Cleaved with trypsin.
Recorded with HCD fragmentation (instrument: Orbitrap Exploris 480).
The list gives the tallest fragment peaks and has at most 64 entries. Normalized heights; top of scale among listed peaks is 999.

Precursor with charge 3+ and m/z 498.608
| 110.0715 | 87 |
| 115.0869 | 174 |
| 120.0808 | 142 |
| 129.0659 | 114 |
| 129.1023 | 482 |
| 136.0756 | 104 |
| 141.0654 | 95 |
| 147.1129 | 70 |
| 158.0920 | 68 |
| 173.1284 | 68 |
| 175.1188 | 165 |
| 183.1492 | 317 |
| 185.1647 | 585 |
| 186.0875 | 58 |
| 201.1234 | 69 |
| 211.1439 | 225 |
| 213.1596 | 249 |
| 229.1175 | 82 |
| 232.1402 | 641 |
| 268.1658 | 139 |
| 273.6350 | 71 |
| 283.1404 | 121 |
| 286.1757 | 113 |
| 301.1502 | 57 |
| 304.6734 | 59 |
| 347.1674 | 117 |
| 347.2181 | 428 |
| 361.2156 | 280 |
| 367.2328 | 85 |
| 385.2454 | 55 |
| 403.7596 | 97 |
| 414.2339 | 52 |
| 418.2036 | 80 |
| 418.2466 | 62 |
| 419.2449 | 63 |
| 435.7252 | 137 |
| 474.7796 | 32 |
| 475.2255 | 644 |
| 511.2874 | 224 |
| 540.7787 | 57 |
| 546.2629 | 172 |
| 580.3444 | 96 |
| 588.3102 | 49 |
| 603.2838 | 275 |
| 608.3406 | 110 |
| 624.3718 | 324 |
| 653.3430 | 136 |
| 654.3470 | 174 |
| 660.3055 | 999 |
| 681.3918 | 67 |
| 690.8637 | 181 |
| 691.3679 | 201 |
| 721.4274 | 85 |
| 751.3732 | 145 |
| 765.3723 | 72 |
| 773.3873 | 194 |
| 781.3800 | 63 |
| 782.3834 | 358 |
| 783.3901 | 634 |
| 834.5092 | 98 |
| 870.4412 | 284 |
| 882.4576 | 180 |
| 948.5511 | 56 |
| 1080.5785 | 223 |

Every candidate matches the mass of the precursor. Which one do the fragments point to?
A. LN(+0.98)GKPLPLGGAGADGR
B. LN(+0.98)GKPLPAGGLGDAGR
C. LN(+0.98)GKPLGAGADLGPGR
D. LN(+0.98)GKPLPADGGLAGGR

Pick A, LN(+0.98)GKPLPLGGAGADGR.

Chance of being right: 0.99
Peaks accounted for: y8 (660.3055), y5 (475.2255), y2 (232.1402), b6 (624.3718), int(PL-CO) (183.1492), y10 (870.4412), b7(2+) (361.2156), y7 (603.2838), int(PL) (211.1439), b5 (511.2874), y12 (1080.5785), y15(2+) isotope (691.3679), y9 (773.3873), y15(2+) (690.8637), y6 (546.2629), y1 (175.1188), int(PLG) (268.1658), y10(2+) (435.7252), y3 (347.1674), int(GA) (129.0659), b8 (834.5092), b7 (721.4274), b2 (229.1175), y4 (418.2036), y6(2+) (273.6350), a2 (201.1234), y1-NH3 (158.0920), int(GGA) (186.0875), int(N(+0.98)GK) (301.1502), b10 (948.5511), b4 (414.2339), b10(2+) (474.7796)